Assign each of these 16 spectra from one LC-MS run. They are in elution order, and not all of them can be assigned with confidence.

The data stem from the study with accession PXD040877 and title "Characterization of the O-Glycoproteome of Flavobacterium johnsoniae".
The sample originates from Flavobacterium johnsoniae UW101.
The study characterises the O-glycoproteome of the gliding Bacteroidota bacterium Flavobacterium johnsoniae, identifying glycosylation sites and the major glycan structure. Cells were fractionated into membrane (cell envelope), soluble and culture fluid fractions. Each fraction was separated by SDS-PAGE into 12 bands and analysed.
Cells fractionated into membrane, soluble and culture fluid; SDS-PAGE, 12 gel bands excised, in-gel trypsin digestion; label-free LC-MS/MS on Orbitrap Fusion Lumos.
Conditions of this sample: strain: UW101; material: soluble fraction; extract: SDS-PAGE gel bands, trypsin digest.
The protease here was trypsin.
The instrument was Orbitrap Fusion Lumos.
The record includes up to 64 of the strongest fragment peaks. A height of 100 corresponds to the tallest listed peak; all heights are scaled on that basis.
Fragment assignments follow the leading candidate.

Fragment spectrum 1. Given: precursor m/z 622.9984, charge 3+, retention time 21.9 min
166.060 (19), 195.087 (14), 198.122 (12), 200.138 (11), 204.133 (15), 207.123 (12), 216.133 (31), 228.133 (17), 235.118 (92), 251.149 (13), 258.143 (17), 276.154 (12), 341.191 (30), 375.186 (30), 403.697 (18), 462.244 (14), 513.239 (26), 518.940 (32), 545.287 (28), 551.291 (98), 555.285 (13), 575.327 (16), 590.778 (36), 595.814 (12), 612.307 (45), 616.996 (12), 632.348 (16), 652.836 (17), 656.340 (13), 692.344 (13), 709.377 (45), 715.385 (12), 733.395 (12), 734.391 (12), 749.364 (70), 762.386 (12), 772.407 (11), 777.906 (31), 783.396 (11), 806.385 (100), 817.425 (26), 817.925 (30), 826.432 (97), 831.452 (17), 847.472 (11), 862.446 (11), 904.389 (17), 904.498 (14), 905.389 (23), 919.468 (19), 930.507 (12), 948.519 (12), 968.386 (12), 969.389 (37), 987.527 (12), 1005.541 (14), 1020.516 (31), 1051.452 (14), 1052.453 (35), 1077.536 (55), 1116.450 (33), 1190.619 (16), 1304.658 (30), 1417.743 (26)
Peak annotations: 195.087 = int HG; 198.122 = b2-H2O; 200.138 = int LN-CO; 204.133 = y2; 207.123 = int PH-CO; 216.133 = b2; 228.133 = int LN; 235.118 = int PH; 251.149 = int HL; 341.191 = y3; 375.186 = y6(2+); 403.697 = y7(2+); 462.244 = int PHLN; 518.940 = y14(3+); 551.291 = y15(3+); 555.285 = y5; 575.327 = int PHLNI; 595.814 = y11(2+); 616.996 = p-H2O(3+); 632.348 = int PHLNIG; 652.836 = y12(2+); 709.377 = y13(2+); 749.364 = y6; 777.906 = y14(2+); 806.385 = y7; 817.425 = y15-H2O(2+); 817.925 = y15-NH3(2+); 826.432 = y15(2+); 847.472 = b8; 919.468 = y8; 930.507 = b9-H2O; 948.519 = b9; 1020.516 = y9; 1077.536 = y10; 1190.619 = y11; 1304.658 = y12; 1417.743 = y13
Proposed sequence: SKPHLNIGTIGH(cam)VDHGK (toss-up, 40%); SKPHLNIGTIGHVDH(cam)GK (long shot, 20%); SKPHLNIGTIGHVD(cam)HGK (long shot, 10%); SKPHLNIGTIGHVDHGK(cam) (long shot, 5%)
Same sequence; the site is what is uncertain.

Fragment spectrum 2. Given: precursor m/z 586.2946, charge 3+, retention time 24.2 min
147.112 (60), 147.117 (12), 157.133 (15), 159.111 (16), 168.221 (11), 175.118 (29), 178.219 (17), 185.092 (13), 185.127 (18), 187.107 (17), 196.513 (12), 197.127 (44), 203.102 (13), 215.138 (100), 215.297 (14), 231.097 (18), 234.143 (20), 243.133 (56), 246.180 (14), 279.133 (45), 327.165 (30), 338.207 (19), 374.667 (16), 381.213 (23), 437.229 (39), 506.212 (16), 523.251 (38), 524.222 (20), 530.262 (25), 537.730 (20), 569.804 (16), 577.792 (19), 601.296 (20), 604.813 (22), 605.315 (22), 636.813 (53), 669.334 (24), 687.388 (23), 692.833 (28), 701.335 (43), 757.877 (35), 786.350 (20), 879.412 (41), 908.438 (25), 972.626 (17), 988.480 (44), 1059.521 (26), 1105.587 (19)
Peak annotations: 147.112 = y1; 215.138 = a2; 243.133 = b2; 338.207 = b3-H2O; 523.251 = y8(2+); 601.296 = y10(2+); 604.813 = y11-CH4SO(2+); 605.315 = y11-CH4SO(2+) 13C; 636.813 = y11(2+); 669.334 = y12-CH4SO(2+); 701.335 = y12(2+); 757.877 = y13(2+); 908.438 = y7
Proposed sequence: ELLEAGVHFGH(ox)M(ox)TRK (likely, 65%)

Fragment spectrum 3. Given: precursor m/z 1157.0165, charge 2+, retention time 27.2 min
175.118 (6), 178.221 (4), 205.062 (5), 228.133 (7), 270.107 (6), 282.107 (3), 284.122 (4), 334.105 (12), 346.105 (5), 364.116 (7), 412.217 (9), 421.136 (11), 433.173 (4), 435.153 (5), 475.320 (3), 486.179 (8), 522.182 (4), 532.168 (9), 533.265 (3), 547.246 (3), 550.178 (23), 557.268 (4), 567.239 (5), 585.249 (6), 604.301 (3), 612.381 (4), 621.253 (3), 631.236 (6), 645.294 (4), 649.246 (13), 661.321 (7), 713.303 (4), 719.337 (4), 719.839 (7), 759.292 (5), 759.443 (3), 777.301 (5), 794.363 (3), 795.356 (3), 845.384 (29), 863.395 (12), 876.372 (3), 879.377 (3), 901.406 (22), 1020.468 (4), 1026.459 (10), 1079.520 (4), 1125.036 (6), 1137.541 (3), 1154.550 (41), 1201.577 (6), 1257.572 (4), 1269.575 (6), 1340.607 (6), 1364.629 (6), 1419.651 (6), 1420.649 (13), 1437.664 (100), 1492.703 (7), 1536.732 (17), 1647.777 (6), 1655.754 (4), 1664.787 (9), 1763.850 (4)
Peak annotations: 175.118 = y1; 205.062 = int M(ox)G; 228.133 = int VQ; 284.122 = int PAD; 334.105 = int M(ox)GE; 346.105 = b3-H2O; 364.116 = b3; 412.217 = int PADK; 421.136 = b4; 433.173 = int M(ox)GEV; 435.153 = int TM(ox)GE; 486.179 = b5-CH4SO; 522.182 = a5; 532.168 = b5-H2O; 533.265 = y4; 550.178 = b5; 585.249 = b6-CH4SO; 604.301 = y5; 621.253 = a6; 631.236 = b6-H2O; 649.246 = b6; 661.321 = y6; 713.303 = b7-CH4SO; 719.337 = y12(2+); 759.292 = b7-H2O; 777.301 = b7; 845.384 = y7-H2O; 863.395 = y7; 876.372 = b8; 1026.459 = y8; 1154.550 = y9; 1269.575 = y10; 1340.607 = y11; 1419.651 = y12-H2O; 1420.649 = y12-NH3; 1437.664 = y12; 1536.732 = y13; 1647.777 = y14-NH3; 1664.787 = y14; 1763.850 = y15
Proposed sequence: DTM(ox)GEVQVPADKYW(ox)GAQTER (very likely, 90%)
Elemental formula: C98H149N27O36S | Mass error: -8.4 ppm | Protein match: Fumarate hydratase class II (fumC, A5FAJ1) | Residues the ladder does not order: D1-M3, Q17-E19

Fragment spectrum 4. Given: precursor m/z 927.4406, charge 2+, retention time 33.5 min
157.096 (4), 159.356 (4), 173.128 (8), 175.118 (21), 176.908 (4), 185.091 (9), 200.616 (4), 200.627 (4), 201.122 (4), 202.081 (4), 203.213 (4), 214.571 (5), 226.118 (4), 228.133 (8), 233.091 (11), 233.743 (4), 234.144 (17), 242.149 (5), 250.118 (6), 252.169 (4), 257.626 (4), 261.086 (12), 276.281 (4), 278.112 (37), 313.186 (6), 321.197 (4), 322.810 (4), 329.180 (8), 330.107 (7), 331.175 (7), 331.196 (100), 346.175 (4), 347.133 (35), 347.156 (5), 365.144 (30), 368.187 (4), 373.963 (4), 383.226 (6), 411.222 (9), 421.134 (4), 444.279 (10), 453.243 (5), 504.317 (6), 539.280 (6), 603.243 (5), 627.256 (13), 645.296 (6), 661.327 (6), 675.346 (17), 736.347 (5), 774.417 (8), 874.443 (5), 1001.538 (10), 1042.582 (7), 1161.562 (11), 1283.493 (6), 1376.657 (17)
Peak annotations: 157.096 = int VG; 173.128 = int SL-CO; 185.091 = int PS; 201.122 = int SL; 202.081 = int NS; 228.133 = int LN; 234.144 = y2; 250.118 = a2; 261.086 = b2-NH3; 278.112 = b2; 313.186 = y3-H2O; 329.180 = int LGGT; 331.196 = y3; 347.133 = b3-H2O; 365.144 = b3; 444.279 = y4; 675.346 = y6; 774.417 = y7; 1001.538 = y9; 1161.562 = y10; 1376.657 = y13
Proposed sequence: YNSLGGTC(cam)LNVGC(pam)IPSK (likely, 75%)

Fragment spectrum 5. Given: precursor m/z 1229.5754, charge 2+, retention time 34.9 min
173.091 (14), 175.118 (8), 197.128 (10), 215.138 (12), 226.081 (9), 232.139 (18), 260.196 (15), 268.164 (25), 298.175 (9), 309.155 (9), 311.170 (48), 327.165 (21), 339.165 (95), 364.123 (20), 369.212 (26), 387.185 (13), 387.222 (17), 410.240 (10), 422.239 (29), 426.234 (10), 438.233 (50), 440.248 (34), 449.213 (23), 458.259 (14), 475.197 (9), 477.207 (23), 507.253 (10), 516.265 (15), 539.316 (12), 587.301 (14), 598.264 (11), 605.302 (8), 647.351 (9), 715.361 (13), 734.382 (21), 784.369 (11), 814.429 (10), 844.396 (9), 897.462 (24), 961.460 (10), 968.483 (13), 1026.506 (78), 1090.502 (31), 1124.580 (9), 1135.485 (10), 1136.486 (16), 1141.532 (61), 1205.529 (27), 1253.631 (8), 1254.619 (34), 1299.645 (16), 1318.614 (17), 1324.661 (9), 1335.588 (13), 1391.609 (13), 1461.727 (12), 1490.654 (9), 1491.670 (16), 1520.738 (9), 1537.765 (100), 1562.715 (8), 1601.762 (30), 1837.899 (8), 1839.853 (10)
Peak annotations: 226.081 = b3; 260.196 = y2; 311.170 = a4; 339.165 = b4; 410.240 = a5; 438.233 = b5; 475.197 = int SC(cam)NL; 598.264 = b6; 647.351 = y5; 734.382 = y6; 968.483 = y8; 1124.580 = y10; 1135.485 = b12; 1391.609 = b15
Proposed sequence: AN(-nh3)GIVC(cam)ASAGNHAQGVAYSC(cam)NLLK (likely, 70%)

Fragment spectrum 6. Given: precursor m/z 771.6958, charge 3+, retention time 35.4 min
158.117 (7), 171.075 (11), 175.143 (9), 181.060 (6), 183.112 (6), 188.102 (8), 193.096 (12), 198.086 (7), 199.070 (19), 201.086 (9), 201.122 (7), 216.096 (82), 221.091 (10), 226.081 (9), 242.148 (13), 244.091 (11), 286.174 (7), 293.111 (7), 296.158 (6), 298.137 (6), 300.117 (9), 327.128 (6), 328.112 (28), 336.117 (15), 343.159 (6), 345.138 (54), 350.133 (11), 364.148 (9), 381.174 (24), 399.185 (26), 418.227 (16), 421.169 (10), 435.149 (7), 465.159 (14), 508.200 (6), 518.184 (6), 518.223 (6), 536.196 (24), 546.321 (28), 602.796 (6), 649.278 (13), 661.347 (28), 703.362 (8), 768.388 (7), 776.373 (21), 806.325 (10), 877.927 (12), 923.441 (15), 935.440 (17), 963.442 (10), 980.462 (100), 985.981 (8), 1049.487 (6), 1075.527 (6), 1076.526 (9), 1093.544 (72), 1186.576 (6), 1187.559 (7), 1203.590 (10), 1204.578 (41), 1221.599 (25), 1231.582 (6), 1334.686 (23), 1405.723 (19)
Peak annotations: none made
Proposed sequence: unassigned

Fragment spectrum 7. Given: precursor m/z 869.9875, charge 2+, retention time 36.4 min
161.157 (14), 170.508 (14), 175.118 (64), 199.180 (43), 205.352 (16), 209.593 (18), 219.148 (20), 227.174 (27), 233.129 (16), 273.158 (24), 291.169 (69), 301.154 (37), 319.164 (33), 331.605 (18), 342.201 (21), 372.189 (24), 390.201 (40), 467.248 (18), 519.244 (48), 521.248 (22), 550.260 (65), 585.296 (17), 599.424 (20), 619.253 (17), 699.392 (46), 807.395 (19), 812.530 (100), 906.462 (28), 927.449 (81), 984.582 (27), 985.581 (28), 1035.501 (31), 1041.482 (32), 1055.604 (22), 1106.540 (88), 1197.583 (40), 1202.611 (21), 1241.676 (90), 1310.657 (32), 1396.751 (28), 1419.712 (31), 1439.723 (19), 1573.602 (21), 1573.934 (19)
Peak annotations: none made
Proposed sequence: no confident match

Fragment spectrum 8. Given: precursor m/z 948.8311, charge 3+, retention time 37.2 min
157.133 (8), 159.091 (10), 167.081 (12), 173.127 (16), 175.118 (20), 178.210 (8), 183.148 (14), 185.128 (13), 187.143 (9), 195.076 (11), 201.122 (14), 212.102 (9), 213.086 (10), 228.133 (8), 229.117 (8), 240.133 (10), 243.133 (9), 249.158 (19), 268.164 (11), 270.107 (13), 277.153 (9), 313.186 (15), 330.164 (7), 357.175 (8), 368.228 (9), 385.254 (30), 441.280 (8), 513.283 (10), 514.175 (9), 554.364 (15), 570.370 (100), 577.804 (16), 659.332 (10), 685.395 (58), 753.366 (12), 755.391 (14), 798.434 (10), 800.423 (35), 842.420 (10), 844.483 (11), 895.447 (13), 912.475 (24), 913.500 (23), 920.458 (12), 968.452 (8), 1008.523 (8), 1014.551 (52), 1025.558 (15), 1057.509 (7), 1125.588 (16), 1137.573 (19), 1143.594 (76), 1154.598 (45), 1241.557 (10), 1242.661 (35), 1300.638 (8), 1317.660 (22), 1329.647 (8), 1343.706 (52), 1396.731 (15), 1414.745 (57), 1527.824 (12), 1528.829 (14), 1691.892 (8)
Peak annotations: 157.133 = a2; 173.127 = int TV-CO; 175.118 = y1; 185.128 = b2; 201.122 = int TV; 228.133 = int NL; 229.117 = int VE; 243.133 = int IE; 249.158 = int YI-CO; 277.153 = int YI; 313.186 = b3; 330.164 = int TVE; 357.175 = int NLE; 368.228 = y3-NH3; 385.254 = y3; 441.280 = b4; 513.283 = b9(2+); 554.364 = b5; 570.370 = y5; 577.804 = b10(2+); 659.332 = b11(2+); 685.395 = y6; 798.434 = b7; 800.423 = y7; 895.447 = b8-NH3; 912.475 = b8; 913.500 = y8; 1008.523 = b9-NH3; 1014.551 = y9; 1025.558 = b9; 1125.588 = y10-H2O; 1137.573 = b10-NH3; 1143.594 = y10; 1154.598 = b10; 1242.661 = y11; 1300.638 = b11-NH3; 1317.660 = b11; 1343.706 = y12; 1396.731 = y13-H2O; 1414.745 = y13; 1527.824 = y14; 1528.829 = y14 13C
Proposed sequence: IAQKIEDNLEYIATVETIDN(deam)GKPIR (very likely, 85%)
Elemental formula: C125H206N32O43 | Mass error: -7.1 ppm | Protein match: Aldehyde dehydrogenase (Fjoh_2967, A5FFM7) | Residues the ladder does not order: I1-A2, E6-D7, G21-K22, P23-I24

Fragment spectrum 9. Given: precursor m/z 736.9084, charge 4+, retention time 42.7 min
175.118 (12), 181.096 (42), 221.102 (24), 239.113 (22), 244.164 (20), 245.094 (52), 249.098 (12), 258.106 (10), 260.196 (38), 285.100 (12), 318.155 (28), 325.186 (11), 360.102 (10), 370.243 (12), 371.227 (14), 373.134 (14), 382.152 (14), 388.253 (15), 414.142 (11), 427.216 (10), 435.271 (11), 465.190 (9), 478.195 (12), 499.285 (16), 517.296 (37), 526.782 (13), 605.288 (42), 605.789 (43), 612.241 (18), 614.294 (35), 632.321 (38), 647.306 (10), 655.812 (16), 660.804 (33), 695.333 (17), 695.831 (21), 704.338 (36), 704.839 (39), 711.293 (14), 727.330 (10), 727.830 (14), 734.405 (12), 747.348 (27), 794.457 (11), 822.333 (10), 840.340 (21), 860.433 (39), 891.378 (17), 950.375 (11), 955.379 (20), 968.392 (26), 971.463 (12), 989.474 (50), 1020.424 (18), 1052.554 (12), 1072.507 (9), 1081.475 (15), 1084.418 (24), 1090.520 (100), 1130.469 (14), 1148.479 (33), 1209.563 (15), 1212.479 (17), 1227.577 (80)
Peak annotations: none made
Proposed sequence: none found

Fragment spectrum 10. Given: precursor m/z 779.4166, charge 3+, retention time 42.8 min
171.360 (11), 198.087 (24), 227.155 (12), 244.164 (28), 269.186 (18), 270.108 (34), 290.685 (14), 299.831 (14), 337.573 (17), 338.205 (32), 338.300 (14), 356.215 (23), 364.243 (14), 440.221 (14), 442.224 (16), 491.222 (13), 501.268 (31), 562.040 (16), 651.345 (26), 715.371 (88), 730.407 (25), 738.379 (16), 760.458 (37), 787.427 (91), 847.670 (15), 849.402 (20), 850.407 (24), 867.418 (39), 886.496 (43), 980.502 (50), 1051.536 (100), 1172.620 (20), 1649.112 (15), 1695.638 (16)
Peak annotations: 244.164 = y2; 442.224 = y4-NH3; 651.345 = b6; 730.407 = y7; 738.379 = b7; 787.427 = y8; 849.402 = b8-H2O; 867.418 = b8; 886.496 = y9; 980.502 = b9; 1051.536 = b10; 1172.620 = y13
Proposed sequence: N(deam)TLAHLSEIALGGTAVGTGLNTPK (toss-up, 45%)

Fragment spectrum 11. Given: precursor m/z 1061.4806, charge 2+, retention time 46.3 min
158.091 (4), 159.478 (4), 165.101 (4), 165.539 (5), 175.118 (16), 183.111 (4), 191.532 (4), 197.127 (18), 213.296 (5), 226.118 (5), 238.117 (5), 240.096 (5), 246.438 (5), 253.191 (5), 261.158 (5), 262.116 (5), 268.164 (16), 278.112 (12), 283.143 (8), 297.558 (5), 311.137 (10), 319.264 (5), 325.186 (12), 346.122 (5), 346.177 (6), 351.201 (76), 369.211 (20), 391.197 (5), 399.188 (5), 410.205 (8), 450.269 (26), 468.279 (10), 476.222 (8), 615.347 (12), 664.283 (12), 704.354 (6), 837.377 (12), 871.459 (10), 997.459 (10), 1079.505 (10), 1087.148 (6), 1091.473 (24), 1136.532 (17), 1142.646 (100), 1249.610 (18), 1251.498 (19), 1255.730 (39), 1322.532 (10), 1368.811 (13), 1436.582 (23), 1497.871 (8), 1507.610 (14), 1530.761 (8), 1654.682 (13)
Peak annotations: 158.091 = y1-NH3; 175.118 = y1; 197.127 = b2; 268.164 = b3; 351.201 = b4-H2O; 369.211 = b4; 450.269 = b5-H2O; 468.279 = b5; 476.222 = y3; 615.347 = b6; 664.283 = y5; 871.459 = b9; 1091.473 = y9; 1251.498 = y10; 1322.532 = y11; 1436.582 = y12; 1507.610 = y13; 1654.682 = y14
Proposed sequence: (+26)-IGATVFANAC(cam)GPC(cam)IGMWDR (very likely, 90%)
Mass error: -6.0 ppm | Protein match: Aconitate hydratase A (Fjoh_1952, A5FII8) | Residues the ladder does not order: I1-G2, G11-I14, G15-M16, W17-D18

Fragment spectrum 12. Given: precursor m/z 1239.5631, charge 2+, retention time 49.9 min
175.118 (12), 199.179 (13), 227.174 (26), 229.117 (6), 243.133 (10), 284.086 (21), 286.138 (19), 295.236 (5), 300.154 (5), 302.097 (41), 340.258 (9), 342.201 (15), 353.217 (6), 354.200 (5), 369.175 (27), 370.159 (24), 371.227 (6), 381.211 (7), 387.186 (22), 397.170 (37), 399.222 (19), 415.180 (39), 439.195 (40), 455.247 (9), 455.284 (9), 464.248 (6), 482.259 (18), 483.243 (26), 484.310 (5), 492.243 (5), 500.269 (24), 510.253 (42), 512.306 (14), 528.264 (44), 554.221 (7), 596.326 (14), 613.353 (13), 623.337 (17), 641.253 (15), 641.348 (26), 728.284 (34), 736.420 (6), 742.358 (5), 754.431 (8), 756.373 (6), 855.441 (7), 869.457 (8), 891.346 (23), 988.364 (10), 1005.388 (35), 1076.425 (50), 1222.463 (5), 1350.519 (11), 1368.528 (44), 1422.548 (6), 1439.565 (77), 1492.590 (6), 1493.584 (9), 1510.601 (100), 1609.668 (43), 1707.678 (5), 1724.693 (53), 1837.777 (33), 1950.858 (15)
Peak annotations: 175.118 = y1; 199.179 = int LL-CO; 227.174 = int LL; 229.117 = int DL; 284.086 = b3-H2O; 286.138 = int GDL; 302.097 = b3; 340.258 = int LLL; 342.201 = int DLL; 387.186 = a4; 397.170 = b4-H2O; 399.222 = int GDLL; 415.180 = b4; 439.195 = y3; 455.284 = int DLLL; 500.269 = a5; 510.253 = b5-H2O; 528.264 = b5; 554.221 = y4; 613.353 = a6; 623.337 = b6-H2O; 641.253 = y5; 641.348 = b6; 728.284 = y6; 736.420 = b7-H2O; 754.431 = b7; 869.457 = b8; 891.346 = y7; 988.364 = y8-NH3; 1005.388 = y8; 1076.425 = y9; 1222.463 = y10-NH3; 1350.519 = y11-H2O; 1368.528 = y11; 1422.548 = y12-NH3; 1439.565 = y12; 1492.590 = y13-H2O; 1493.584 = y13-NH3; 1510.601 = y13; 1609.668 = y14; 1707.678 = y15-NH3; 1724.693 = y15; 1837.777 = y16; 1950.858 = y17
Proposed sequence: EGDLLLLDVAAEYANYSSDM(diox)TR (very likely, 85%)
Elemental formula: C105H164N26O41S | Mass error: -6.1 ppm | Protein match: Xaa-Pro aminopeptidase (Fjoh_0688, A5FM47) | Residues the ladder does not order: E1-D3, E12-Y13, M20-T21

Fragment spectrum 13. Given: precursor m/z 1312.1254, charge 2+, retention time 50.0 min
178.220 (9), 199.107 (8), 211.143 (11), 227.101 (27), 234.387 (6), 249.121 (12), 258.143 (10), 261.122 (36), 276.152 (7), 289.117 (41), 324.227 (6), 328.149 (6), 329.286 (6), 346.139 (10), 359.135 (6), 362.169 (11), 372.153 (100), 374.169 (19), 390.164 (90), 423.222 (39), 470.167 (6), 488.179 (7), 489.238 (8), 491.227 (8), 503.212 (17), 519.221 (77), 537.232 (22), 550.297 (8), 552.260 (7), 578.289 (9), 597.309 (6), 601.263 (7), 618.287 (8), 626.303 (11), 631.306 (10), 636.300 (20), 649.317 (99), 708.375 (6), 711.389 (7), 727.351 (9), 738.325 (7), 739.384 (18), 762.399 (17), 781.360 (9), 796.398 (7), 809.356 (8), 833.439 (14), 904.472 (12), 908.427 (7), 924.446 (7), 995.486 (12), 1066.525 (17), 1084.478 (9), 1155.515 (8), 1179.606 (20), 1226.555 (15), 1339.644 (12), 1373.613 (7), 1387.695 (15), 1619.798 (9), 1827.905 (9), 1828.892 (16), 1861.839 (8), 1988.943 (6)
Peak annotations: 199.107 = int PT; 211.143 = int LP; 227.101 = int PE; 249.121 = int FT; 258.143 = y2-H2O; 261.122 = a2; 276.152 = y2; 289.117 = b2; 328.149 = int PTE; 359.135 = int C(cam)PT; 362.169 = a3; 372.153 = b3-H2O; 374.169 = int PEF; 390.164 = b3; 423.222 = y3; 488.179 = int C(cam)PTE; 503.212 = int PEFE; 519.221 = b4-H2O; 537.232 = b4; 552.260 = y4; 578.289 = int PTELH; 618.287 = b5-H2O; 631.306 = y5-H2O; 636.300 = b5; 649.317 = y5; 762.399 = y6; 833.439 = y7; 904.472 = y8; 1179.606 = y10; 1373.613 = b11; 1387.695 = y12; 1827.905 = y16; 1861.839 = b16
Proposed sequence: (+26)-DFTFVC(cam)PTELHAFQAALPEFEK (very likely, 90%)
Mass error: -3.9 ppm | Protein match: Thioredoxin peroxidase (Fjoh_2117, A5FI28) | Residues the ladder does not order: D1-F2, P7-L10, F13-Q14, E21-K22

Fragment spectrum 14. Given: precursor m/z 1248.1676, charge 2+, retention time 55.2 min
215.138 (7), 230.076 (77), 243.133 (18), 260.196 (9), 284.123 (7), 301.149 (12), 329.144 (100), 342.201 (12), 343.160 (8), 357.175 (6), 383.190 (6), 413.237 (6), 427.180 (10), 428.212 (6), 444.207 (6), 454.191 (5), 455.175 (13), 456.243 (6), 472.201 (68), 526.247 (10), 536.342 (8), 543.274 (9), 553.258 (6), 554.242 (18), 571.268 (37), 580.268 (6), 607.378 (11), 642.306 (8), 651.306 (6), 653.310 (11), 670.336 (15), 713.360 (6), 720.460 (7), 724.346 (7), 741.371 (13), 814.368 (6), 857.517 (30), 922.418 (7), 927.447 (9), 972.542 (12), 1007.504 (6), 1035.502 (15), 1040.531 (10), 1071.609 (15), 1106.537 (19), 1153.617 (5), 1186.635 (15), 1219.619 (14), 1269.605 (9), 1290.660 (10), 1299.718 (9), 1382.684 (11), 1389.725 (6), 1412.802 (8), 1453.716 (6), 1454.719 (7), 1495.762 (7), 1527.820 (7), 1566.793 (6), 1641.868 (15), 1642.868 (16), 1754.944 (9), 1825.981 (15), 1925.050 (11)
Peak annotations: 215.138 = int VE(me)-CO; 230.076 = b2; 243.133 = int VE(me); 260.196 = y2; 301.149 = a3; 329.144 = b3; 342.201 = int VE(me)V; 343.160 = int IND; 357.175 = int NVE(me); 413.237 = int E(me)VVA; 444.207 = a4; 454.191 = b4-H2O; 455.175 = b4-NH3; 456.243 = int NVE(me)V; 472.201 = b4; 536.342 = y4; 543.274 = a5; 553.258 = b5-H2O; 554.242 = b5-NH3; 571.268 = b5; 607.378 = y5; 653.310 = b6-NH3; 670.336 = b6; 720.460 = y6; 724.346 = b7-NH3; 741.371 = b7; 857.517 = y7; 972.542 = y8; 1071.609 = y9; 1186.635 = y10; 1299.718 = y11; 1412.802 = y12; 1527.820 = y13; 1641.868 = y14; 1642.868 = y14 13C; 1754.944 = y15; 1825.981 = y16; 1925.050 = y17
Proposed sequence: DNVE(me)VVAINDLLDVDHLAYLLK (very likely, 90%)
Elemental formula: C113H183N27O36 | Mass error: -4.5 ppm | Protein match: Glyceraldehyde-3-phosphate dehydrogenase (Fjoh_4590, A5FB24) | Residues the ladder does not order: D1-N2, Y19-L20, L21-K22

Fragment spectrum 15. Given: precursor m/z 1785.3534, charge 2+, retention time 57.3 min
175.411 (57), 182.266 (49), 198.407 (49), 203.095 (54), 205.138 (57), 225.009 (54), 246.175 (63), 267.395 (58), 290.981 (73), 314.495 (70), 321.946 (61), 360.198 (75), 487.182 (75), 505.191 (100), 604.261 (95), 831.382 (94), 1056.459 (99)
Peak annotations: 360.198 = y3; 487.182 = b4-H2O; 505.191 = b4; 604.261 = b5; 831.382 = b7; 1056.459 = y9
Proposed sequence: (+26)-EYEGVNLDTLQLLVDNGVITDSVSM(ox)TDFVANR (toss-up, 40%)

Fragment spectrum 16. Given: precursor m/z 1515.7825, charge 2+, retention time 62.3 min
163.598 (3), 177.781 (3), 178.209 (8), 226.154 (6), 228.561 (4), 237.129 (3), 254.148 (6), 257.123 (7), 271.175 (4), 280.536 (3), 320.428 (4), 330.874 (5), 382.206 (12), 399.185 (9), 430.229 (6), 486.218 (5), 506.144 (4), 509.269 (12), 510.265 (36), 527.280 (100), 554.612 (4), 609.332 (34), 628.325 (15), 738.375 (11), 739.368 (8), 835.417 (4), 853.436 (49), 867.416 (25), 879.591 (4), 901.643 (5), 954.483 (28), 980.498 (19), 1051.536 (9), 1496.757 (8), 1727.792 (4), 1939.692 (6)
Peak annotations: 226.154 = a2; 254.148 = b2; 257.123 = int QQ; 382.206 = b3; 430.229 = y4; 486.218 = int QVEE; 509.269 = y5-H2O; 510.265 = b4; 527.280 = y5; 609.332 = b5; 628.325 = y6; 738.375 = b6; 853.436 = y8; 867.416 = b7; 954.483 = y9; 980.498 = b8; 1051.536 = b9; 1496.757 = y14
Proposed sequence: (+26)-NLQQVEELAEQIIGMQLITPQTPPEGK (very likely, 90%)
Mass error: -7.9 ppm | Protein match: Succinate--CoA ligase [ADP-forming] subunit beta (sucC, A5FHX8) | Residues the ladder does not order: N1-L2, E10-I13, G14-I18, P20-Q21, P24-K27